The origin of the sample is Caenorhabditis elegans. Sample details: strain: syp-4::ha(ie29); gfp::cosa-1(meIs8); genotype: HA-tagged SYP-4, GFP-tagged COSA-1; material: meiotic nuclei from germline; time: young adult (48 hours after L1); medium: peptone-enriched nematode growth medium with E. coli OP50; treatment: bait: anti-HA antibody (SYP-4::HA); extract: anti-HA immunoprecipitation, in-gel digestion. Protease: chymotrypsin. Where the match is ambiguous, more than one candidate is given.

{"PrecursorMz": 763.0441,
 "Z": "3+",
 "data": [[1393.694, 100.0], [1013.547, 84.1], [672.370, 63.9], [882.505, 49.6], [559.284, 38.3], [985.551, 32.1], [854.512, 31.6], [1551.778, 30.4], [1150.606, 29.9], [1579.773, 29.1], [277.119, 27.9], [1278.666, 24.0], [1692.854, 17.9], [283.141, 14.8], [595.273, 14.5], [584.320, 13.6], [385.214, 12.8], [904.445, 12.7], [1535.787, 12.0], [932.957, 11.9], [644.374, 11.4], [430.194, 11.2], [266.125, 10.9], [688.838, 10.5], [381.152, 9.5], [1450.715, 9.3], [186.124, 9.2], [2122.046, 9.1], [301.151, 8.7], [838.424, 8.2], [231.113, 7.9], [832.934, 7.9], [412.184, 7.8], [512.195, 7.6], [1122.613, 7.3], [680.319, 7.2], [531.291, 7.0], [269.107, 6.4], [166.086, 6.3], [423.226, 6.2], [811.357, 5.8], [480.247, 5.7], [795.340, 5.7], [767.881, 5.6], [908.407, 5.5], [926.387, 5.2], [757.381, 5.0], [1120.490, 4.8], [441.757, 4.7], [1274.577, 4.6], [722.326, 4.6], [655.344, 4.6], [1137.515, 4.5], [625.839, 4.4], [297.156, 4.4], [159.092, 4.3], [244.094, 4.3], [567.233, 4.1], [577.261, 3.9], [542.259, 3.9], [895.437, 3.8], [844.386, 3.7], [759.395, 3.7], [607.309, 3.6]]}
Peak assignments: 166.086 -> y1, 423.226 -> y3, 480.247 -> y4, 595.273 -> y5, 1137.515 -> y9, 1274.577 -> y10, 559.284 -> b5, 672.370 -> b6, 385.214 -> b7^2, 882.505 -> b8, 441.757 -> b8^2, 1013.547 -> b9, 1150.606 -> b10, 1278.666 -> b11, 1393.694 -> b12, 1579.773 -> b13, 1692.854 -> b14, 904.445 -> b15^2, 932.957 -> b16^2, 2122.046 -> b18, 277.119 -> y2-H2O, 577.261 -> y5-H2O, 1120.490 -> y9-NH3, 542.259 -> b5-NH3, 655.344 -> b6-NH3, 688.838 -> b12-NH3^2, 838.424 -> b14-NH3^2, 895.437 -> b15-H2O^2, 531.291 -> a5, 644.374 -> a6, 854.512 -> a8, 985.551 -> a9, 1122.613 -> a10, 1551.778 -> a13, 186.124 -> internal GK, 244.094 -> internal QD, 266.125 -> internal HQ, 269.107 -> internal MH, 301.151 -> internal N[+0.9840]GK, 381.152 -> internal HQD, 430.194 -> internal N[+0.9840]GKE, 512.195 -> internal MHQD, 567.233 -> internal HQDW, 722.326 -> internal PIMHQD, 159.092 -> W immonium
Putative peptide: RSVSELPIMHQDWLN[+0.9840]GKEF - secure
Calculated monoisotopic mass: 2286.1103 Da
Share of listed intensity explained: 86%
Bond coverage: 13 of 18
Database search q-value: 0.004
Measured neutral mass: 2286.110 Da